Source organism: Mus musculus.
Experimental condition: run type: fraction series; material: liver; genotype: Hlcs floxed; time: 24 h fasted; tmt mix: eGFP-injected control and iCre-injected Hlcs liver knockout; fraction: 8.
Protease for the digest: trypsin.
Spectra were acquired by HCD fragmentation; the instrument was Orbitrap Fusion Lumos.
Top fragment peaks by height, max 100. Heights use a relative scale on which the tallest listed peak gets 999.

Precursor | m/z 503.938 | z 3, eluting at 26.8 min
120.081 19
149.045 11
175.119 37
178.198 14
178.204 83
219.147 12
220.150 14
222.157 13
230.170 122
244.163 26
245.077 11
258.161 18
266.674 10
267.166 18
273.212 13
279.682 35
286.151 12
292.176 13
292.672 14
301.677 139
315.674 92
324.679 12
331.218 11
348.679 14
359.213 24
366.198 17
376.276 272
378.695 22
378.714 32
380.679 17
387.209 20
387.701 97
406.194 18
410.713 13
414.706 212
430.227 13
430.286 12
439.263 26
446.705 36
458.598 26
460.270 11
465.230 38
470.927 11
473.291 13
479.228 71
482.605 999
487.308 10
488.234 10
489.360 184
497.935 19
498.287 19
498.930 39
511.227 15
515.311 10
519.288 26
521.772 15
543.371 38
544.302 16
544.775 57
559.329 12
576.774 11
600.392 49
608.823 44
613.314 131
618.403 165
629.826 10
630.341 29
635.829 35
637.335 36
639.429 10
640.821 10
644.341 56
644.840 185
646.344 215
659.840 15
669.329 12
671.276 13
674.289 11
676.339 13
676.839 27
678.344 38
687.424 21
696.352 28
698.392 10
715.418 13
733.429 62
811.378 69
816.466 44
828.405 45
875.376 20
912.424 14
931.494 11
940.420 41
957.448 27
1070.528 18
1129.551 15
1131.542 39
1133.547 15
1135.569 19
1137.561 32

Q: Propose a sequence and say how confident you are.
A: (+229.16)-ERDM(+15.99)DELK(+229.16) (prob. 99%)

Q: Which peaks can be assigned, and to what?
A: 230.170 (intact tag), 258.161 (b2++), 315.674 (b3++), 331.218 (a1+), 359.213 (b1+), 376.276 (y1+), 380.679 (b4-NH3++), 446.705 (b5++), 482.605 (precursor-CH4SO+++), 489.360 (y2+), 497.935 (precursor-H2O+++), 498.287 (b2-NH3+), 511.227 (b6++), 515.311 (b2+), 600.392 (y3-H2O+), 613.314 (b3-NH3+), 618.403 (y3+), 630.341 (b3+), 715.418 (y4-H2O+), 733.429 (y4+), 816.466 (y5-CH4SO+), 828.405 (b5-CH4SO+), 875.376 (b5-NH3+), 931.494 (y6-CH4SO+), 957.448 (b6-CH4SO+), 1070.528 (b7-CH4SO+)

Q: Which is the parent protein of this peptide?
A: Sodium/potassium-transporting ATPase subunit alpha-1 (Atp1a1, Q8VDN2), residues 29 to 36.

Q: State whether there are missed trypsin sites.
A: 1, on the C-terminal side of R2.

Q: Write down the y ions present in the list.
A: y1, y2, y3 and y4.

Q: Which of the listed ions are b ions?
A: b1, b2, b3, b5 and b6.